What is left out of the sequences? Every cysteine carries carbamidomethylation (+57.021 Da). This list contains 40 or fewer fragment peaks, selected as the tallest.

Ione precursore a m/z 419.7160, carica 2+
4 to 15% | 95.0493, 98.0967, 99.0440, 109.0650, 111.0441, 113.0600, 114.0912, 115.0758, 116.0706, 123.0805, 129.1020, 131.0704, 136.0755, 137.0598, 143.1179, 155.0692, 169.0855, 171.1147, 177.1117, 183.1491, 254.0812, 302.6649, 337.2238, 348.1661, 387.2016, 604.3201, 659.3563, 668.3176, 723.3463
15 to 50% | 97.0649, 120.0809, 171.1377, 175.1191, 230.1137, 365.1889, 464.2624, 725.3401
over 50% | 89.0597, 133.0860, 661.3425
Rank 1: LGGM[+15.9949]VW[+3.9949]R (highly likely)
Modified residues: oxidation on M4 and oxidation to kynurenine on W6; Precursor error: +0.9 ppm; Bonds covered: 5 of 6; Protein match: Outer membrane protein A (ompA, P0A911); Location: 118-124; Taxon: Escherichia coli; Precursor neutral mass: 837.417 Da; Residues whose order the peaks leave open: G3-M4
Fragment annotation: 175.12 = y1, 365.19 = y2, 464.26 = y3, 668.32 = y5, 725.34 = y6, 171.11 = b2, 348.17 = y2-NH3, 604.32 = y5-CH4SO, 661.34 = y6-CH4SO, 143.12 = a2

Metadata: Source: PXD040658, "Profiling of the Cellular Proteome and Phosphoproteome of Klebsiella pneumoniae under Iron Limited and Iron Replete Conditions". Source species: Escherichia coli. For digestion, trypsin was used. Tandem mass spectra were obtained on Orbitrap Exploris 240 by means of HCD fragmentation.